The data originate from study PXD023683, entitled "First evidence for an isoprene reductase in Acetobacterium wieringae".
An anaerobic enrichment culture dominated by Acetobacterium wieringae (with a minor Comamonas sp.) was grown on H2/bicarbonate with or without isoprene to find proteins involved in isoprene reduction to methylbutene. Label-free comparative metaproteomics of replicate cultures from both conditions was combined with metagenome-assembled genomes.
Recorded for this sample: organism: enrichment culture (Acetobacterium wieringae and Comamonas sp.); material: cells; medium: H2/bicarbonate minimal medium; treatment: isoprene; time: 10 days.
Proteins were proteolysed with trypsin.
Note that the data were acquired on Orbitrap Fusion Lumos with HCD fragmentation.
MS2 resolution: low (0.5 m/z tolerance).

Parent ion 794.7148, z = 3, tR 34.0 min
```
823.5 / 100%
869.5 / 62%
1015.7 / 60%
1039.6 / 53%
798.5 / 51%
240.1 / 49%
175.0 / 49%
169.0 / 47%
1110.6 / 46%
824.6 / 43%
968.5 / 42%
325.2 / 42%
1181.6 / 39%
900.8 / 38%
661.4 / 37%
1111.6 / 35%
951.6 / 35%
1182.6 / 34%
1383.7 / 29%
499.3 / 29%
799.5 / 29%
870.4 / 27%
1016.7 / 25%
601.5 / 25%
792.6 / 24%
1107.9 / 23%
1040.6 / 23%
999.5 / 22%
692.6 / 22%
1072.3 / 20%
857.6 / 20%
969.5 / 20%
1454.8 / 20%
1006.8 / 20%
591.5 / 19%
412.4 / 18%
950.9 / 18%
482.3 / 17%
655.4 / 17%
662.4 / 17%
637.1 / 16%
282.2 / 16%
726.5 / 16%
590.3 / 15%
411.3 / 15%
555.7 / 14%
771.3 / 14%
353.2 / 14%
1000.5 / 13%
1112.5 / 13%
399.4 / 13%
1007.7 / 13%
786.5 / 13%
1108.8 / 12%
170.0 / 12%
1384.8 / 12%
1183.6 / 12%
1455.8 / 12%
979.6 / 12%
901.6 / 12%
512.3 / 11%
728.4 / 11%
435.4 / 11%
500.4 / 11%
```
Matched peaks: y1 +R = 175.0, y5 = 590.3, y6 +A = 661.4, y7 +H = 798.5, y8 +A = 869.5, y8++ = 435.4, y9 +V = 968.5, y10 +A = 1039.6, y11 +A = 1110.6, y11++ = 555.7, y12 +A = 1181.6, y12++ = 591.5, y13 +W(+15.99) = 1383.7, y13++ = 692.6, y14 +A = 1454.8, y15++ +E = 792.6, y17++ +SE = 900.8, y18++ +T = 950.9, y19++ +E = 1015.7, y20++ +I = 1072.3, y21++ +A = 1107.9, b2 +AP = 169.0, b3 +A = 240.1, b4 +I = 353.2, b5 +E = 482.3, b10 = 999.5, b11++ +W(+15.99) = 601.5, b12++ +A = 637.1, a4 = 325.2, y22+++ or a8 = 771.3, y6 13C = 662.4, y8 13C = 870.4, y9 13C = 969.5, b10 13C = 1000.5, y10 13C = 1040.6, y11 13C = 1111.6, y12 13C = 1182.6, y13 13C = 1384.8, y14 13C = 1455.8
Proposed peptide: APAIETSEEAW(+15.99)AAAVAHANSVDR
Certainty: highly likely, 90%
PTMs: oxidation on W11
Theoretical neutral mass: 2381.1248 Da
Precursor error: -0.9 ppm
Matched intensity: 68%
Backbone bonds with an ion: 17 of 22
Neutral mass: 2381.123 Da
Order not fixed by the main ion series: A1-P2, S7-E8, N19-D22